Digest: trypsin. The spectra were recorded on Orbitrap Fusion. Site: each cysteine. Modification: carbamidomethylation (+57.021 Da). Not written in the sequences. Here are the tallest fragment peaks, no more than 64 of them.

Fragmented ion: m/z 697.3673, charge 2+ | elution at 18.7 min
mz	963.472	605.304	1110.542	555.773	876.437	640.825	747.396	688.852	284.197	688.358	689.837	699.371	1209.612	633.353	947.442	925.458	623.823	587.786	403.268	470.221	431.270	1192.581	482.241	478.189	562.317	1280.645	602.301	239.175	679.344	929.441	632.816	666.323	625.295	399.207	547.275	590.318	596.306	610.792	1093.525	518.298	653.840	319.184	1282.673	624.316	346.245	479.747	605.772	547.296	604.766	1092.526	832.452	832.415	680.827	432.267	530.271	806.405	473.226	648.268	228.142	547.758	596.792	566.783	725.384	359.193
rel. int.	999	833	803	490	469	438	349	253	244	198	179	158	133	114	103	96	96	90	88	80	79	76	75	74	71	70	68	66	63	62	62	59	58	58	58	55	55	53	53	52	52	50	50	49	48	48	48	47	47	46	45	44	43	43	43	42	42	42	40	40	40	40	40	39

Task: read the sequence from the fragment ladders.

Precursor record: m/z 697.3673 | charge 2+ | neutral mass 1392.720 Da.

y series, C-terminal residue first, counted from water plus a proton (19.018):
y? 346.245: +327.227 = a gap (residues unknown)
y? 562.317: +216.072 = possibly D + T, or E + S
y? 633.353: +71.036 = A
y? 747.396: +114.043 = N
y? 876.437: +129.041 = E
y? 963.472: +87.035 = S
y? 1110.542: +147.070 = F
y? 1209.612: +99.070 = V
y? 1280.645: +71.033 = A
Intact peptide (MH+) less the final y ion: 113.08 = L/I

Series: b; read from: N-terminus; start: a proton (1.007):
b? 284.197: +283.190 = a gap (residues unknown)
b? 431.270: +147.073 = F
b? 518.298: +87.028 = S
b? 832.415: +314.117 = a gap (residues unknown)
b? 947.442: +115.027 = D

b 947.442 plus y 346.245 differs from the neutral mass plus two protons by 101.05 = T

The steps fix LAVFSENADT<gap 327.227>, where a mass stands for residues that they leave open. L stands for leucine or isoleucine, which have the same mass.

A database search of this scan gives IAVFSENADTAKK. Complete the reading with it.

AKK weighs 327.227, for the gap of 327.227.
The whole peptide comes to 1392.725 Da, against 1392.720 measured.

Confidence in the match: 99%
Fragment ions:
284.20: b_3
346.25: y_3
403.27: a_4
431.27: b_4
478.19: FSEN internal
482.24: y_9^2
518.30: b_5
555.77: y_10^2
562.32: y_5
596.31: y_11-18^2
596.79: y_11-17^2
605.30: y_11^2
624.32: b_12^2
633.35: y_6
640.83: y_12^2
688.36: parent-18^2
688.85: parent-17^2
747.40: y_7
832.42: b_8
876.44: y_8
929.44: b_9-18
947.44: b_9
963.47: y_9
1092.53: y_10-18
1093.53: y_10-17
1110.54: y_10
1192.58: y_11-17
1209.61: y_11
1280.65: y_12